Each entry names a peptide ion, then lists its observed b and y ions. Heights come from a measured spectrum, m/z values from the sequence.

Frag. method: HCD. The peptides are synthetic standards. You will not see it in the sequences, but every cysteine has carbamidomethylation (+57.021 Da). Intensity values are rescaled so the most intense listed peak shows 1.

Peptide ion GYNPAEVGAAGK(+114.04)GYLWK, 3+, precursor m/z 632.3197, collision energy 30
147.113/0.200 y1
221.092/0.510 b2
333.192/0.280 y2
335.135/0.180 b3
446.276/0.120 y3
454.753/0.080 y6^2
483.264/0.150 y7^2
518.782/0.090 y8^2
554.301/0.050 y9^2
582.812/0.150 y10^2
609.340/0.070 y4
632.346/0.370 y11^2
666.361/0.350 y5
696.867/0.090 y12^2
732.386/0.120 y13^2
780.912/1.000 y14^2
837.934/0.110 y15^2
908.499/0.070 y6
965.520/0.300 y7
1036.557/0.220 y8
1107.595/0.120 y9
1164.616/0.460 y10
1263.684/0.150 y11
1392.727/0.090 y12

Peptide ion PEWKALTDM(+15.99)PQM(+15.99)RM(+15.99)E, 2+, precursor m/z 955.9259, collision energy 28
227.103/0.875 b2
413.182/1.000 b3
451.197/0.250 y3
541.277/1.000 b4
612.314/0.875 b5
725.398/0.875 b6
823.344/0.750 y6
826.446/0.375 b7
842.878/1.000 y13^2
882.399/0.250 b14^2
907.400/0.375 y14^2
941.473/0.875 b8
970.379/0.750 y7
1085.406/0.250 y8
1088.508/0.375 b9
1186.454/0.625 y9
1299.538/0.625 y10
1370.575/0.375 y11

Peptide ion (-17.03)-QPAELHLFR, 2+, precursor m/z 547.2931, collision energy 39
175.119/0.480 y1
209.092/0.350 b2
280.129/0.060 b3
286.669/0.430 y4^2
322.187/0.590 y2
343.211/0.090 y5^2
407.732/0.030 y6^2
409.172/0.290 b4
435.271/0.810 y3
443.251/0.040 y7^2
491.777/0.010 y8^2
522.256/0.040 b5
572.330/1.000 y4
659.315/0.150 b6
685.414/0.450 y5
772.399/0.030 b7
814.457/0.130 y6
885.494/0.220 y7

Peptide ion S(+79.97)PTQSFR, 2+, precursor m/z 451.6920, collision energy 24
175.119/0.250 y1
265.058/0.220 b2
269.143/0.050 y4^2
319.666/0.080 y5^2
322.187/0.160 y2
366.106/0.040 b3
368.193/0.340 y6^2
409.219/0.780 y3
537.278/1.000 y4
638.326/0.360 y5
735.378/0.080 y6